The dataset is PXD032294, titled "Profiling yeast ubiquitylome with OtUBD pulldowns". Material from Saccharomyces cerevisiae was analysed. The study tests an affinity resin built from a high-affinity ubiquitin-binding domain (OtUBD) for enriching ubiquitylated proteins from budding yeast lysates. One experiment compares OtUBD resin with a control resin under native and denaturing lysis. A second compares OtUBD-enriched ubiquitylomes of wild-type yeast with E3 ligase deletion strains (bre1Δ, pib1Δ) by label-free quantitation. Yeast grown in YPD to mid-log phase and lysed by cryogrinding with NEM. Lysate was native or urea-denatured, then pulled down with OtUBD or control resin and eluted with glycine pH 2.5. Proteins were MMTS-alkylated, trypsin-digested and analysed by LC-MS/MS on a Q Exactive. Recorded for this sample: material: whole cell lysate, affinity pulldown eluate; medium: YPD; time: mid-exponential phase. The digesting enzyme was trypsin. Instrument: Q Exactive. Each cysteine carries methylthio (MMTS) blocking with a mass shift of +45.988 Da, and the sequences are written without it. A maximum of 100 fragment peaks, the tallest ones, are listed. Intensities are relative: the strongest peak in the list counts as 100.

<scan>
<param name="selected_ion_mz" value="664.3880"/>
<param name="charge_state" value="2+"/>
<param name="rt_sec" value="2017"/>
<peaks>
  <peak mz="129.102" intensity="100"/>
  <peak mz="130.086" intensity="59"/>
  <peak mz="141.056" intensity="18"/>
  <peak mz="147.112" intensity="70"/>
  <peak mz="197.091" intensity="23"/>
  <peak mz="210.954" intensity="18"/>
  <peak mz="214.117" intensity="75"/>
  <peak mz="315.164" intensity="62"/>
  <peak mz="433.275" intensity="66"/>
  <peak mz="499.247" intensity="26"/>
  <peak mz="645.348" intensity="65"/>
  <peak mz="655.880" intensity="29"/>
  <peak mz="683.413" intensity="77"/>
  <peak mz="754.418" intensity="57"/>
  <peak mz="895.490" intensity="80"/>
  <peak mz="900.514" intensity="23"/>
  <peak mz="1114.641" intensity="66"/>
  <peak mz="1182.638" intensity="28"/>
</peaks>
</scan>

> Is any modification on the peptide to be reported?
Yes. Reportable: deamidation on N8.

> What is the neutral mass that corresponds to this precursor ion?
The calculation (m/z − 1.00728) × 2 returns 1326.761 Da.

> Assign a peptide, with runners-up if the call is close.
{"VNTLVRPN[Deamidated]GTKK": "99%"}

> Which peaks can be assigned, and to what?
129.102: y1-18, 895.490: b8, 683.413: b6, 214.117: b2, 147.112: y1, 1114.641: y10, 433.275: y4, 645.348: y6, 315.164: b3, 130.086: y1-17, 655.880: precursor-17^2, 499.247: internal-PN[Deamidated]GTK, 900.514: y8, 197.091: b2-17